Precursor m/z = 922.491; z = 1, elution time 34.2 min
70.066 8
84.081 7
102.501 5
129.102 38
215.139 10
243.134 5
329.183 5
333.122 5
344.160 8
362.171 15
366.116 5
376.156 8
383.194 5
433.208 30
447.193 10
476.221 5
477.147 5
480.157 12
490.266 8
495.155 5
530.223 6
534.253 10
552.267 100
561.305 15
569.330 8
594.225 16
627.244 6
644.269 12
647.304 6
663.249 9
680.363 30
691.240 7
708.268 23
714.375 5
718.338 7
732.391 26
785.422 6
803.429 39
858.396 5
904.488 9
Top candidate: IEKPTYAT, probability 0.99
Mods: none
Elemental formula: C42H67N9O14
Theoretical neutral mass: 921.4807 Da
Protein's organism: Homo sapiens
Peak identities: imm. P at 70.066; imm. K-NH3 at 84.081; a2 at 215.139; b2 at 243.134; internal PTY-H2O at 344.160; internal PTY at 362.171; internal PTYA at 433.208; internal KPTY at 490.266; y5-H2O at 534.253; y5 at 552.267; b5 at 569.330; y6 at 680.363; b6-H2O at 714.375; b6 at 732.391; b7-H2O at 785.422; b7 at 803.429

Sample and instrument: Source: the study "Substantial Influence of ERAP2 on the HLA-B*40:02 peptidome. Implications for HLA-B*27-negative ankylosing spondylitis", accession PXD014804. In terms of species, the sample is from Homo sapiens. Sample details: strain: HMy2.C1R transfected with HLA-B*40:02; material: B lymphoblastoid cells; extract: HLA class I-bound peptides (W6/32 immunoaffinity, acid elution). Protease: none. Note that the data were acquired on Q Exactive with HCD fragmentation.